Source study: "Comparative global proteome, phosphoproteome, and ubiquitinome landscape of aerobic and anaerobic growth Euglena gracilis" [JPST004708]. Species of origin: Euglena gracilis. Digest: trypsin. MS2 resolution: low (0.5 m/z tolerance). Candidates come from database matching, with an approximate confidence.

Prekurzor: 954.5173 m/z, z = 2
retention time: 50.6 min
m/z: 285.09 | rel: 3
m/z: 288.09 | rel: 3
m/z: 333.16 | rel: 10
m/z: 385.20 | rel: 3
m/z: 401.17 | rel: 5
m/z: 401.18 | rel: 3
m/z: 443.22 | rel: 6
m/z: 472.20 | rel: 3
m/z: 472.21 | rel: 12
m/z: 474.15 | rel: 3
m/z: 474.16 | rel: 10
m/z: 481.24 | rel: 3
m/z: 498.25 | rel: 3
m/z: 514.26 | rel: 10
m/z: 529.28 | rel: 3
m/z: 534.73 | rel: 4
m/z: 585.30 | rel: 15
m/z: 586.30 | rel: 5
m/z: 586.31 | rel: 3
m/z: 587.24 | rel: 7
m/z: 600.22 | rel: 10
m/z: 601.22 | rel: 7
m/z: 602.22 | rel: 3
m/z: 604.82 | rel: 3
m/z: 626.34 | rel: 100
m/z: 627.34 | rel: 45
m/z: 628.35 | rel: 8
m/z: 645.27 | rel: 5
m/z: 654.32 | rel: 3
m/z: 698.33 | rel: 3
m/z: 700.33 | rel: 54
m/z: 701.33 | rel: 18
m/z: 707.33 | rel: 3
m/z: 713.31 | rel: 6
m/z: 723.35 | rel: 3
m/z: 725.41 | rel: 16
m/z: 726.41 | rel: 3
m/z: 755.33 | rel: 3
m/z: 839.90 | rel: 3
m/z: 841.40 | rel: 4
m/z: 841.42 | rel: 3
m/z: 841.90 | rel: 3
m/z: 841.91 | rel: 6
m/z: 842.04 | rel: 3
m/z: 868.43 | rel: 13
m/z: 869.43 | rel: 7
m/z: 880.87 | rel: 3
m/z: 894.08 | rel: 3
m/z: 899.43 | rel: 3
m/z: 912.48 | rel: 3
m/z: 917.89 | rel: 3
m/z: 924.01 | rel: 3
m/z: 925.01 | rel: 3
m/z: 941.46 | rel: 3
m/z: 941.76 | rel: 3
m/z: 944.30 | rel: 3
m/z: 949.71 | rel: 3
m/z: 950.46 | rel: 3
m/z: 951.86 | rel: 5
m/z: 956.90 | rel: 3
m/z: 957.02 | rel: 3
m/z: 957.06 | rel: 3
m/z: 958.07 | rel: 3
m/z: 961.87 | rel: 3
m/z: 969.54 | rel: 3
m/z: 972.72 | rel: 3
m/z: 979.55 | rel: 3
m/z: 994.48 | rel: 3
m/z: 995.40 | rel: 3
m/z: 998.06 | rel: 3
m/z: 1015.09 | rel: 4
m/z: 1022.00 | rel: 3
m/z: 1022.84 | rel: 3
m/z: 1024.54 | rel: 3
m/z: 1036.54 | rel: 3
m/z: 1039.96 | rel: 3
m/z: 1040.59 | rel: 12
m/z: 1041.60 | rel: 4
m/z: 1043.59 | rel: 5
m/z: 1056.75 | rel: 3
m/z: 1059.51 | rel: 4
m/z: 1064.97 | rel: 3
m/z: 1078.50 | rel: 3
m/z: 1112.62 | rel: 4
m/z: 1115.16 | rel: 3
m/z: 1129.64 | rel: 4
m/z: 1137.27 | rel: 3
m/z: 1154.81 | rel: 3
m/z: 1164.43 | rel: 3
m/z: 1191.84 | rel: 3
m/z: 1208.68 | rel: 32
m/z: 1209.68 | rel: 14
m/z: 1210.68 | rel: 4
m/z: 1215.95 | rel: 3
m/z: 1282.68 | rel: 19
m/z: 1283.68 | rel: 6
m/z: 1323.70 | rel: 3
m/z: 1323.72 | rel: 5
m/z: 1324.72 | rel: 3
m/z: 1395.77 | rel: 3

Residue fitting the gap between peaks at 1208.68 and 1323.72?
Gap of 115.04 observed, consistent with residue mass 115.03 for aspartate (D).

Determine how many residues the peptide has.
The peptide is 18 residues long.

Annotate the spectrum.
333.16 = y2, 529.28 = y4, 626.34 = y5, 725.41 = y6, 1040.59 = y9, 1208.68 = y11, 1323.72 = y12, 443.22 = b4, 514.26 = b5, 585.30 = b6, 700.33 = b7, 868.43 = b9, 1036.54 = b11, 1282.68 = b13, 586.30 = b6 iso1, 627.34 = y5 iso1, 701.33 = b7 iso1, 726.41 = y6 iso1, 869.43 = b9 iso1, 1041.60 = y9 iso1, 1209.68 = y11 iso1, 1283.68 = b13 iso1, 1324.72 = y12 iso1

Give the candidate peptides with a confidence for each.
LITDAADPAPAFVPPVWK (almost certain)

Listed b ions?
b4, b5, b6, b7, b9, b11 and b13.

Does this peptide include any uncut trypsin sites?
No missed cleavages.

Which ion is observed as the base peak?
The identity of the m/z 626.34 peak is y5: the last 5 residues (PPVWK), charge 1+.

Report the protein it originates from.
Sedoheptulose-1,7-bisphosphatase, chloroplastic (SBP, A3QSS1), residues 475 to 492.